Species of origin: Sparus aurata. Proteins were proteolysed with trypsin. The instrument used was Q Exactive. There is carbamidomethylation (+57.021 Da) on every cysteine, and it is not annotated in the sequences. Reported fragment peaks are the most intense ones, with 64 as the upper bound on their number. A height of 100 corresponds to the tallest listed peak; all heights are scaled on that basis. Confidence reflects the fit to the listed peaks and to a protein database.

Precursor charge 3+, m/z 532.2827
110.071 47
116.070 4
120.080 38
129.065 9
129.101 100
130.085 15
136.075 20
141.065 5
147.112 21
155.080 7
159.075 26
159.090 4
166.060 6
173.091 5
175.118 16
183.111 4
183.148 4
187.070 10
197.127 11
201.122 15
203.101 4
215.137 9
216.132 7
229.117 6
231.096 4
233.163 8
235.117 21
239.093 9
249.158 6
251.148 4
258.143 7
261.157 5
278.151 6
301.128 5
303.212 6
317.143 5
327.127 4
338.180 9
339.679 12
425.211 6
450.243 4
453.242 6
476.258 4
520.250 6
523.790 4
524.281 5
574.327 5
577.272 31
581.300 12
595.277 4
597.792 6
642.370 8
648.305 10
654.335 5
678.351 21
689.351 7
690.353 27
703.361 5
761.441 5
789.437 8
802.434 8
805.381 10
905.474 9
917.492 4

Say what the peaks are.
mz,ion
129.101,y1-18
110.071,imm. H
577.272,y6
690.353,y7
147.112,y1
130.085,y1-17
805.381,y8
905.474,b8
216.132,b2
453.242,b8^2+
520.250,y5
278.151,y2
476.258,internal PHIQ
450.243,b4

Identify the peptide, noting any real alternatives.
  SKPHIQVDIGGGQMK: 0.99

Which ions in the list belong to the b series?
b2, b4 and b8.

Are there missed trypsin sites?
None present.

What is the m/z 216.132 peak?
The ion at m/z 216.132 is b2, corresponding to the first 2 residues (SK), charge 1+.